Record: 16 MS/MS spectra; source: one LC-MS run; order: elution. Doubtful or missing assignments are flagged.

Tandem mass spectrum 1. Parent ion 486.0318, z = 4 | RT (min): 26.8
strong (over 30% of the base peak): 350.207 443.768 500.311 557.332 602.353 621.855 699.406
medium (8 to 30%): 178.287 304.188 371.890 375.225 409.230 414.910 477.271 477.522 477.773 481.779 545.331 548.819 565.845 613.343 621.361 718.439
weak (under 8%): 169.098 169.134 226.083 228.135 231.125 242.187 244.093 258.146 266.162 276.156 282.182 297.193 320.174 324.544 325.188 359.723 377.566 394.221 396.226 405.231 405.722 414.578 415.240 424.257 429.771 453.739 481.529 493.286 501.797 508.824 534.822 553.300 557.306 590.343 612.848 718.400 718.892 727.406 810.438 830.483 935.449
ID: KHQKPVPALNQ[Deamidated]PGGIVEK (weak, 55%); KHQKPVPALNQPGGIVEK via the M+1 peak (very weak, 35%); KHQKPVPALN[Deamidated]QPGGIVEK (very weak, 10%)
Protein match: Large ribosomal subunit protein uL24 (rplX, P60625)
Fragment annotation for the first candidate: 276.156 [y2+], 375.225 [y3+], 545.331 [y5+], 602.353 [y6+], 699.406 [y7+], 350.207 [y7++], 266.162 [b2+], 394.221 [b3+], 718.439 [b6+], 359.723 [b6++], 443.768 [b8++], 500.311 [b9++], 557.332 [b10++], 371.890 [b10+++], 621.855 [b11++], 727.406 [b14++], 258.146 [y2-H2O+], 810.438 [y8-H2O+], 405.722 [y8-H2O++], 548.819 [b10-NH3++], 612.848 [b11-H2O++], 613.343 [b11-NH3++], 718.400 [b14-H2O++], 718.892 [b14-NH3++], 481.529 [p-H2O++++], 481.779 [p-NH3++++], 169.098 [int PA], 228.135 [int LN], 244.093 [int NQ[Deamidated]], 282.182 [int PAL], 325.188 [int PGGI], 396.226 [int PALN], 424.257 [int PGGIV], 553.300 [int PGGIVE]

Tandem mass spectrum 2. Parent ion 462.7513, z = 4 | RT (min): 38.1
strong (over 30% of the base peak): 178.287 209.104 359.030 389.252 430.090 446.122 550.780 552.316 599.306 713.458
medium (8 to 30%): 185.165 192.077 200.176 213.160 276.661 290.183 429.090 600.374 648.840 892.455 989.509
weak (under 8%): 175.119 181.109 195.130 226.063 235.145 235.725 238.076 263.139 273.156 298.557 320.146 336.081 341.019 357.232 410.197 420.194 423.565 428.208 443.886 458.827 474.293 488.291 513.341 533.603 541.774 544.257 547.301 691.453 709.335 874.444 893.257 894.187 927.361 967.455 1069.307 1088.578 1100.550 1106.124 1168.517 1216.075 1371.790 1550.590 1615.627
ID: AHPSLTLHQDPVYVTR[Methyl] (very weak, 30%)
Fragment annotation: 290.183 [y2+], 389.252 [y3+], 195.130 [y3++], 552.316 [y4+], 276.661 [y4++], 547.301 [y14+++], 209.104 [b2+], 1100.550 [b10+], 550.780 [b10++], 599.306 [b11++], 648.840 [b12++], 273.156 [y2-NH3+], 541.774 [b10-H2O++], 181.109 [a2+], 235.145 [int VY-CO], 263.139 [int VY]

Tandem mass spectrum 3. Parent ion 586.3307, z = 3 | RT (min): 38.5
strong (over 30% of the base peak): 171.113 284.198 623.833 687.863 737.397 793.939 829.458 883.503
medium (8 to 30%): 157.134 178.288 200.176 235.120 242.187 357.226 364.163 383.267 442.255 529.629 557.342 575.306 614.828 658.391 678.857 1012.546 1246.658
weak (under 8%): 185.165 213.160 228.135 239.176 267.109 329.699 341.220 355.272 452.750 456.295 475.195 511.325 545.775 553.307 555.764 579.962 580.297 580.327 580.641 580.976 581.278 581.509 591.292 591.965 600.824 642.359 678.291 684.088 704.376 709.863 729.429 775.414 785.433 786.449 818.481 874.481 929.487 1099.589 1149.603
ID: VALVQPHEPGATTVPAR[Methyl] (strong, 85%)
Share of listed intensity explained: 83%
Backbone bonds with an ion: 14 of 16
Protein match: Beta sliding clamp (dnaN, P0A990)
Fragment annotation: 357.226 [y3+], 456.295 [y4+], 557.342 [y5+], 658.391 [y6+], 329.699 [y6++], 729.429 [y7+], 786.449 [y8+], 883.503 [y9+], 442.255 [y9++], 1012.546 [y10+], 1149.603 [y11+], 575.306 [y11++], 1246.658 [y12+], 623.833 [y12++], 687.863 [y13++], 737.397 [y14++], 793.939 [y15++], 529.629 [y15+++], 829.458 [y16++], 553.307 [y16+++], 171.113 [b2+], 284.198 [b3+], 383.267 [b4+], 511.325 [b5+], 874.481 [b8+], 1099.589 [b11+], 600.824 [b12++], 614.828 [y12-H2O++], 678.857 [y13-H2O++], 785.433 [y15-NH3++], 355.272 [a4+], 580.327 [p-H2O+++], 185.165 [int LV-CO], 213.160 [int LV], 228.135 [int VQ], 235.120 [int PH], 267.109 [int HE], 341.220 [int LVQ], 364.163 [int PHE]

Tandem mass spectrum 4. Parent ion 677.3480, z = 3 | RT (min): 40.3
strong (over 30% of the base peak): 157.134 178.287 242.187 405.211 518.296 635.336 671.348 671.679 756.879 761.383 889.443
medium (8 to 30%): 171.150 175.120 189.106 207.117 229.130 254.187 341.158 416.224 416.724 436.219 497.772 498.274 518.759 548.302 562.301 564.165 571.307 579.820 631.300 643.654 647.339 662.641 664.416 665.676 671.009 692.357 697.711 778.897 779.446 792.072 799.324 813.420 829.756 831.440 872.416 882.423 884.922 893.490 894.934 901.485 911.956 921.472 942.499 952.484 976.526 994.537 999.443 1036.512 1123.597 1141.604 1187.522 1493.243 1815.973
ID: IKHTAIDGGTFQNEITD[Methyl]R (strong, 90%)
Share of listed intensity explained: 60%
Backbone bonds with an ion: 11 of 17
Protein match: Alkyl hydroperoxide reductase subunit F (ahpF, P35340)
Fragment annotation: 175.120 [y1+], 405.211 [y3+], 518.296 [y4+], 647.339 [y5+], 761.383 [y6+], 889.443 [y7+], 1036.512 [y8+], 518.759 [y8++], 894.934 [y16++], 242.187 [b2+], 664.416 [b6+], 779.446 [b7+], 893.490 [b9+], 994.537 [b10+], 497.772 [b10++], 1141.604 [b11+], 571.307 [b11++], 635.336 [b12++], 692.357 [b13++], 756.879 [b14++], 813.420 [b15++], 872.416 [y7-NH3+], 436.219 [y7-H2O++], 976.526 [b10-H2O+], 1123.597 [b11-H2O+], 562.301 [b11-H2O++], 671.348 [p-H2O+++], 671.679 [p-NH3+++]

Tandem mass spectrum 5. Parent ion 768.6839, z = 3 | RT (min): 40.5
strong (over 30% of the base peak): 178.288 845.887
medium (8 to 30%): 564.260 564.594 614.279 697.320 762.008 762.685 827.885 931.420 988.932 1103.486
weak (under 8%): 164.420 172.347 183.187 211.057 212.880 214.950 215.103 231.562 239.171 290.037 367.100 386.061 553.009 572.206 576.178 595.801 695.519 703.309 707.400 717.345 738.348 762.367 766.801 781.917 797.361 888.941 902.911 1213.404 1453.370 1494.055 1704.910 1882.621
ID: VDLDGNPC[Carbamidomethyl]GE[Methyl]LDEQHVEHAR (very weak, 20%); VDLDGNPC[Carbamidomethyl]GELDE[Methyl]QHVEHAR (very weak, 10%); VDLDGNPC[Carbamidomethyl]GELDEQHVE[Methyl]HAR (very weak, 10%)
Positional isomers that this scan does not fully resolve.
Fragment annotation for the first candidate: 717.345 [y12++], 797.361 [y13++], 845.887 [y14++], 902.911 [y15++], 931.420 [y16++], 988.932 [y17++], 697.320 [y18+++], 215.103 [b2+], 614.279 [b6+], 1103.486 [y9-NH3+], 762.685 [p-H2O+++]

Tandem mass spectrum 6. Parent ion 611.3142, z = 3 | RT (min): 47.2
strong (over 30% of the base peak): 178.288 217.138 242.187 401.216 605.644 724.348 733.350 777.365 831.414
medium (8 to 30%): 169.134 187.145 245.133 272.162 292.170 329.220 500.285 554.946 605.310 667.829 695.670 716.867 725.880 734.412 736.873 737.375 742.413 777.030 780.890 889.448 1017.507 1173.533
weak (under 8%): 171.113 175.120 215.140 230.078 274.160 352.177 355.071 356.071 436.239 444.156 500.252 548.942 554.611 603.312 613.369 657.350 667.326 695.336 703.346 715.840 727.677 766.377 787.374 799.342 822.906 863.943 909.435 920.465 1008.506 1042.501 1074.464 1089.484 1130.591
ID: unknown

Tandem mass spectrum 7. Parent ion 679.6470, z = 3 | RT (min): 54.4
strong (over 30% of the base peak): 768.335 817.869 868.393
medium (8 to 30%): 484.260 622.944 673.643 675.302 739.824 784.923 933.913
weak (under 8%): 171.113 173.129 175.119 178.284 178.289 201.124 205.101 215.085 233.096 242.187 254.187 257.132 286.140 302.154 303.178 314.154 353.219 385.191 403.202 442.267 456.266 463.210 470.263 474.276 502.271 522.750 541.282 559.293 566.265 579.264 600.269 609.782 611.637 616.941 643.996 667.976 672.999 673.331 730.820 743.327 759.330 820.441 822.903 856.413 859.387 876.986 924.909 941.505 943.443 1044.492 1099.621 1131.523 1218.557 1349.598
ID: GLMTVGEMSSTSLE[Methyl]HC[Carbamidomethyl]QR (strong, 90%)
Share of listed intensity explained: 85%
Backbone bonds with an ion: 16 of 17
Protein match: Trehalose-6-phosphate hydrolase (treC, P28904)
Fragment annotation: 175.119 [y1+], 303.178 [y2+], 463.210 [y3+], 600.269 [y4+], 743.327 [y5+], 856.413 [y6+], 943.443 [y7+], 1044.492 [y8+], 522.750 [y8++], 1131.523 [y9+], 566.265 [y9++], 1218.557 [y10+], 609.782 [y10++], 1349.598 [y11+], 675.302 [y11++], 739.824 [y12++], 768.335 [y13++], 817.869 [y14++], 868.393 [y15++], 579.264 [y15+++], 933.913 [y16++], 622.944 [y16+++], 171.113 [b2+], 302.154 [b3+], 403.202 [b4+], 502.271 [b5+], 559.293 [b6+], 730.820 [y12-H2O++], 759.330 [y13-H2O++], 859.387 [y15-H2O++], 924.909 [y16-H2O++], 385.191 [b4-H2O+], 484.260 [b5-H2O+], 541.282 [b6-H2O+], 474.276 [a5+], 673.643 [p-H2O+++], 173.129 [int TV-CO], 201.124 [int TV], 205.101 [int MT-CO], 215.085 [int MT-H2O], 233.096 [int MT], 286.140 [int VGE]

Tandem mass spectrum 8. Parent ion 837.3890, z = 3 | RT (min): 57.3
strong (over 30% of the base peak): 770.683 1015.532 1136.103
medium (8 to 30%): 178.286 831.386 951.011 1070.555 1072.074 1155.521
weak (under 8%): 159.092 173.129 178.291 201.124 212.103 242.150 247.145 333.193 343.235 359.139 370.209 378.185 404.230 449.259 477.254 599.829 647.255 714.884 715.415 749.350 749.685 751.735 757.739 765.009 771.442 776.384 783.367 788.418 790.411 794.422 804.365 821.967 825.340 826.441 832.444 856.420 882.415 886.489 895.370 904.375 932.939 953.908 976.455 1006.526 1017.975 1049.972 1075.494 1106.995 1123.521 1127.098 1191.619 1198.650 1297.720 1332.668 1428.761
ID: VTPNM[Oxidation]STW[Dioxidation]RPC[Carbamidomethyl]DQVESAVAWK (very weak, 35%)
Fragment annotation: 333.193 [y2+], 404.230 [y3+], 790.411 [y7+], 882.415 [y14++], 932.939 [y15++], 976.455 [y16++], 1049.972 [y17++], 1106.995 [y18++], 1155.521 [y19++], 770.683 [y19+++], 804.365 [y20+++], 201.124 [b2+], 1017.975 [y17-CH4SO++], 1123.521 [y19-CH4SO++], 173.129 [a2+], 831.386 [p-H2O+++], 159.092 [imm W]

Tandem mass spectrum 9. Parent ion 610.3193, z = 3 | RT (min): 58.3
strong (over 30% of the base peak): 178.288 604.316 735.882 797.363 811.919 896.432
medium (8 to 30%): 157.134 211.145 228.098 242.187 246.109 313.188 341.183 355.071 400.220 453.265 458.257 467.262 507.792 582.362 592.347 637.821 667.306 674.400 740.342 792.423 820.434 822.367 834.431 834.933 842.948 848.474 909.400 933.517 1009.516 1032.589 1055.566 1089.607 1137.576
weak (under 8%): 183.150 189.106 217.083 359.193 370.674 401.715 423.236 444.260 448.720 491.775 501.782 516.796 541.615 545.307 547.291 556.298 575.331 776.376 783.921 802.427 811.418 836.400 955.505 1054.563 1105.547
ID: SGTLPVHQIVGMGE[Methyl]AYR (weak, 45%); SGTLPVHQIVGMGEAYR[Methyl] (weak, 40%)
Positional isomers that this scan does not fully resolve.
Protein match: Cysteine desulfurase IscS (iscS, P0A6B9)
Fragment annotation for the first candidate: 740.342 [y6+], 370.674 [y6++], 797.363 [y7+], 896.432 [y8+], 448.720 [y8++], 1009.516 [y9+], 1137.576 [y10+], 637.821 [y11++], 735.882 [y13++], 792.423 [y14++], 842.948 [y15++], 246.109 [b3+], 359.193 [b4+], 820.434 [b8+], 933.517 [b9+], 467.262 [b9++], 1032.589 [b10+], 516.796 [b10++], 1089.607 [b11+], 545.307 [b11++], 834.431 [y15-NH3++], 228.098 [b3-H2O+], 341.183 [b4-H2O+], 802.427 [b8-H2O+], 401.715 [b8-H2O++], 458.257 [b9-H2O++], 507.792 [b10-H2O++], 604.316 [p-H2O+++], 183.150 [int LP-CO], 211.145 [int LP], 575.331 [int PVHQI], 674.400 [int PVHQIV], 834.933 [y15-NH3++ isotope]

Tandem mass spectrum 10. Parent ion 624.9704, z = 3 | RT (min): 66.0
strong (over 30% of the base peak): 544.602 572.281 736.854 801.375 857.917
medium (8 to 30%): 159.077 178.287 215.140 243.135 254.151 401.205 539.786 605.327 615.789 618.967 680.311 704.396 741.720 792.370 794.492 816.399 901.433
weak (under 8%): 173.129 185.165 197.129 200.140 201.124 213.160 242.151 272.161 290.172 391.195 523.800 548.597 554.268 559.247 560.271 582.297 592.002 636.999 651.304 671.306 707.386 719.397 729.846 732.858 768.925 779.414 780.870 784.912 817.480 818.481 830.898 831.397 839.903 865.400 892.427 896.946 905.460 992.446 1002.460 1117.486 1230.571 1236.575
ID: ASIEIEIDHDVMTEE[Methyl]K (strong, 85%)
Share of listed intensity explained: 60%
Backbone bonds with an ion: 11 of 15
Fragment annotation: 290.172 [y2+], 651.304 [y5+], 865.400 [y7+], 1002.460 [y8+], 1117.486 [y9+], 559.247 [y9++], 1230.571 [y10+], 615.789 [y10++], 680.311 [y11++], 736.854 [y12++], 801.375 [y13++], 857.917 [y14++], 572.281 [y14+++], 901.433 [y15++], 159.077 [b2+], 272.161 [b3+], 401.205 [b4+], 792.370 [b14++], 671.306 [y11-H2O++], 892.427 [y15-H2O++], 254.151 [b3-H2O+], 618.967 [p-H2O+++], 173.129 [int SI-CO], 201.124 [int SI], 215.140 [int IE-CO], 243.135 [int IE]

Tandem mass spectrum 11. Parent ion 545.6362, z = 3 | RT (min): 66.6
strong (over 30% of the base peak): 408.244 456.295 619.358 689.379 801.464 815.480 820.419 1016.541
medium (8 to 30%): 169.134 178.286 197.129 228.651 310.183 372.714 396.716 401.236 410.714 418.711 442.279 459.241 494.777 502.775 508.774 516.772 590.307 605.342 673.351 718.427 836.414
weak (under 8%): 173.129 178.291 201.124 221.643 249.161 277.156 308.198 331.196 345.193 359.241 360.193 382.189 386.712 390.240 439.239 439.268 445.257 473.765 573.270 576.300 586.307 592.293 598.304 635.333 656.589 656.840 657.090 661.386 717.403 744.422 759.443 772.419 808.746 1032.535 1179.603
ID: FPHPPLMPVYPVAR[Methyl] (strong, 85%)
Share of listed intensity explained: 70%
Backbone bonds with an ion: 9 of 13
Protein match: Stringent starvation protein A (sspA, P0ACA5)
Fragment annotation: 359.241 [y3+], 456.295 [y4+], 228.651 [y4++], 619.358 [y5+], 310.183 [y5++], 718.427 [y6+], 815.480 [y7+], 408.244 [y7++], 473.765 [y8++], 744.422 [y13++], 382.189 [b3+], 576.300 [b5+], 689.379 [b6+], 345.193 [b6++], 820.419 [b7+], 410.714 [b7++], 459.241 [b8++], 1016.541 [b9+], 508.774 [b9++], 1179.603 [b10+], 590.307 [b10++], 439.268 [y4-NH3+], 661.386 [a6+], 169.134 [int PV-CO], 197.129 [int PV], 308.198 [int PPL], 360.193 [int PVY], 439.239 [int PPLM], 445.257 [int HPPL], 673.351 [int PHPPLM]

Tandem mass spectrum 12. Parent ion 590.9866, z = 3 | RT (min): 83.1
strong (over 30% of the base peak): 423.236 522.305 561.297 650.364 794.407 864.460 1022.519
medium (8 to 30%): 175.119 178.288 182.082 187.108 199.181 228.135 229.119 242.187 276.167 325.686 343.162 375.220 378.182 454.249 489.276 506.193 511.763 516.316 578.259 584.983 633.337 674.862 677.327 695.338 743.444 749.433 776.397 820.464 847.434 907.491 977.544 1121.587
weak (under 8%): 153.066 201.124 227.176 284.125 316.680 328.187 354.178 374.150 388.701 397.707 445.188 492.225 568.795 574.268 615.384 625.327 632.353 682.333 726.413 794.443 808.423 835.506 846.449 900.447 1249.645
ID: VPN[Ammonia-loss]GVSGTVIDVQVFTR (weak, 60%)
Fragment annotation: 175.119 [y1+], 276.167 [y2+], 423.236 [y3+], 522.305 [y4+], 650.364 [y5+], 325.686 [y5++], 749.433 [y6+], 375.220 [y6++], 864.460 [y7+], 977.544 [y8+], 489.276 [y8++], 695.338 [b8+], 794.407 [b9+], 907.491 [b10+], 1022.519 [b11+], 1121.587 [b12+], 1249.645 [b13+], 632.353 [y5-H2O+], 633.337 [y5-NH3+], 316.680 [y5-H2O++], 846.449 [y7-H2O+], 847.434 [y7-NH3+], 677.327 [b8-H2O+], 776.397 [b9-H2O+], 584.983 [p-H2O+++], 187.108 [int VS], 201.124 [int TV], 228.135 [int VQ], 229.119 [int ID], 328.187 [int VID], 343.162 [int DVQ]

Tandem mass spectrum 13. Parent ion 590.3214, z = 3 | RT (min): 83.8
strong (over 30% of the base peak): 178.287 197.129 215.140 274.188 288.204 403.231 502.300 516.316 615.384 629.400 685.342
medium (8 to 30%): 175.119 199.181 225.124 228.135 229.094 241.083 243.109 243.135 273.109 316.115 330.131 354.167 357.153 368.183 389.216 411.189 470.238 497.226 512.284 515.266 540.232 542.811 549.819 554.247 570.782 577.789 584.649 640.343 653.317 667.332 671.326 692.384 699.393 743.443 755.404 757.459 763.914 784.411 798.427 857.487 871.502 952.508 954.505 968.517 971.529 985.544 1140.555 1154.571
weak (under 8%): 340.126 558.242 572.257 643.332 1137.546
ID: EIE[Methyl]EGLINNQILDVR (weak, 45%); EIEE[Methyl]GLINNQILDVR (weak, 45%)
Positional isomers that this scan does not fully resolve.
Protein match: DNA-directed RNA polymerase subunit omega (rpoZ, P0A802)
Fragment annotation for the first candidate: 175.119 [y1+], 274.188 [y2+], 389.216 [y3+], 502.300 [y4+], 615.384 [y5+], 743.443 [y6+], 857.487 [y7+], 971.529 [y8+], 542.811 [y9++], 692.384 [y12++], 763.914 [y13++], 243.135 [b2+], 572.257 [b5+], 685.342 [b6+], 798.427 [b7+], 1154.571 [b10+], 954.505 [y8-NH3+], 755.404 [y13-NH3++], 225.124 [b2-H2O+], 368.183 [b3-H2O+], 497.226 [b4-H2O+], 554.247 [b5-H2O+], 667.332 [b6-H2O+], 1137.546 [b10-NH3+], 215.140 [a2+], 584.649 [p-NH3+++], 228.135 [int IN], 229.094 [int NN], 243.109 [int NQ], 273.109 [int E[Methyl]E], 330.131 [int E[Methyl]EG], 357.153 [int NNQ], 470.238 [int INNQ]

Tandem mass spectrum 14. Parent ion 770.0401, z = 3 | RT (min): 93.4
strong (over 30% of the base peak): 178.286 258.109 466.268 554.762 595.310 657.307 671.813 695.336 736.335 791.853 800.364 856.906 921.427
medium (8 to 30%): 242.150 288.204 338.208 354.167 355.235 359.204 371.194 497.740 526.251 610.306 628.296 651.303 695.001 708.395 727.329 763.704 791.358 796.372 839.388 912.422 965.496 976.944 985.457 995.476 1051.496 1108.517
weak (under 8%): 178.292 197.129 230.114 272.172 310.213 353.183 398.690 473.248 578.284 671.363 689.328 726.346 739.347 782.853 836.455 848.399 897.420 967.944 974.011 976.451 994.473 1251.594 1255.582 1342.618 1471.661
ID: no peptide assigned

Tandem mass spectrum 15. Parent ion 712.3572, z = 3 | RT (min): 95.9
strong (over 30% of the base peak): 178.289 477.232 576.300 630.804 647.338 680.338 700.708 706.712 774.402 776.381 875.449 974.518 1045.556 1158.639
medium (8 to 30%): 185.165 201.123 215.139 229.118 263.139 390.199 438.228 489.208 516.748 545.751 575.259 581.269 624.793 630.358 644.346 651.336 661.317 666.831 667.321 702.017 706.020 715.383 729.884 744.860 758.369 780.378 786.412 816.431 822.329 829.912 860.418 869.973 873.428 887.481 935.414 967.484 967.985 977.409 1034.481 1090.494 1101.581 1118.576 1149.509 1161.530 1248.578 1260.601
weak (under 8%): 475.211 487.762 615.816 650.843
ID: no reliable match

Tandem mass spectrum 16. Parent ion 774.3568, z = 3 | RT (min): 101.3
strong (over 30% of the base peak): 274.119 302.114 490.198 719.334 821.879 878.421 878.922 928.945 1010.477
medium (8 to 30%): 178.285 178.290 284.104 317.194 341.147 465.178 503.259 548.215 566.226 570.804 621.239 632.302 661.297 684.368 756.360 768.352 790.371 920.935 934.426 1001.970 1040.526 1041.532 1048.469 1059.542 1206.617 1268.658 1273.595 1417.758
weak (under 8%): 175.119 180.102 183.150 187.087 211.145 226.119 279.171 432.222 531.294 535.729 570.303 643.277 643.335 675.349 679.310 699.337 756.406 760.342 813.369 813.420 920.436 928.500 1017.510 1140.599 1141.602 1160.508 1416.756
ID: no confident match

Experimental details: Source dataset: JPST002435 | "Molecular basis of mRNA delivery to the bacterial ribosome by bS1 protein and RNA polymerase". The sample comes from Escherichia coli. Recorded for this sample: fraction: peptide SEC fraction 9. Protease used: trypsin. Setup: Orbitrap Fusion Lumos, HCD.